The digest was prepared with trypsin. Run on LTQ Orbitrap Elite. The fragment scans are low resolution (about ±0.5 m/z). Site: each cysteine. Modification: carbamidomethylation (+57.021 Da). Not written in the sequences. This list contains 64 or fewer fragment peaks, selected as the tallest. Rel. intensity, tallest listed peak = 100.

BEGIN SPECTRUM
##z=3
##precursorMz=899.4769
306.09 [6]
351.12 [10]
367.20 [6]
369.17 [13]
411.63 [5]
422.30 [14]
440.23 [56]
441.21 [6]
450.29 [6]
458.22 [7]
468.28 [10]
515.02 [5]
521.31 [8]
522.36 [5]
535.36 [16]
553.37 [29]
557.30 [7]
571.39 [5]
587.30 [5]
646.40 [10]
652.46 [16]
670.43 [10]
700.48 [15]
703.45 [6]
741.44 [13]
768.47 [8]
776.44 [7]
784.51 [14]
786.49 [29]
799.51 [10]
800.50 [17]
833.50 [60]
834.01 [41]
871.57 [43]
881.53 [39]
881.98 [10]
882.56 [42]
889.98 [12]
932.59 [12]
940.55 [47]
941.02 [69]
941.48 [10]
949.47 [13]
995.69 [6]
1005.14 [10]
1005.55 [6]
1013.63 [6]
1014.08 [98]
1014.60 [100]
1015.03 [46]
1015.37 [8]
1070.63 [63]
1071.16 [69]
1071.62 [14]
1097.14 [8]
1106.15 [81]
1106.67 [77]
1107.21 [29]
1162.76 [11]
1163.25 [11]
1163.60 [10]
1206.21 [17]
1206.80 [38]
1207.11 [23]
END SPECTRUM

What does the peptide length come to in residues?
It contains 25 residues.

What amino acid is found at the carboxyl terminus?
Arginine [R].

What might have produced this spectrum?
#1 VSVSLALFTLNFLNIDAHGHTAAER, 0.99

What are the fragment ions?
{"a5": 458.22, "b5-H2O": 468.28, "b6": 557.30, "y12++": 646.40, "b7-H2O": 652.46, "b7": 670.43, "y7": 741.44, "y14++": 776.44, "b8-H2O": 799.51, "y15++": 833.50, "y16++": 889.98, "y17++": 940.55, "y9": 949.47, "y18-H2O++": 1005.14, "b10-H2O": 1013.63, "y18++": 1014.08, "y19++": 1070.63, "y20-H2O++": 1097.14, "y20++": 1106.15, "y21++": 1162.76, "y22++": 1206.21}

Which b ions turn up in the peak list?
b6 and b7.